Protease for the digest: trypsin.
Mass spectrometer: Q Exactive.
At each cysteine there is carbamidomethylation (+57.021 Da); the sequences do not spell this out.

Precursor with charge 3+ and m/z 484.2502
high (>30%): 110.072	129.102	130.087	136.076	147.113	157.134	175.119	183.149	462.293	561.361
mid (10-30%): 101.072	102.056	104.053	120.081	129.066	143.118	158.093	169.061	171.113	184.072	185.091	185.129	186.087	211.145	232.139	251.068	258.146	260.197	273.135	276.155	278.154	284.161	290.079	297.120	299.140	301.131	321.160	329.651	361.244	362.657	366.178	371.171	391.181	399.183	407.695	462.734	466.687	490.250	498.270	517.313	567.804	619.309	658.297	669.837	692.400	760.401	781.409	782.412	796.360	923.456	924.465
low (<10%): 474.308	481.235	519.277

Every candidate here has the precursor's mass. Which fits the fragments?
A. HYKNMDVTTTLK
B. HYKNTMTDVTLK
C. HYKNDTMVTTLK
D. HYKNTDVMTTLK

Result: C, HYKNDTMVTTLK. The b and y ions that match come to 5 for A, 4 for B, 9 for C and 6 for D.

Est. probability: 99%
Peak identities:
| m/z | ion |
|---|---|
| 104.053 | imm. M |
| 110.072 | imm. H |
| 129.102 | y1-H2O+ |
| 130.087 | y1-NH3+ |
| 136.076 | imm. Y |
| 147.113 | y1+ |
| 260.197 | y2+ |
| 273.135 | a2+ |
| 301.131 | b2+ |
| 329.651 | b5++ |
| 361.244 | y3+ |
| 371.171 | b6-H2O++ |
| 462.293 | y4+ |
| 561.361 | y5+ |
| 658.297 | b5+ |
| 692.400 | y6+ |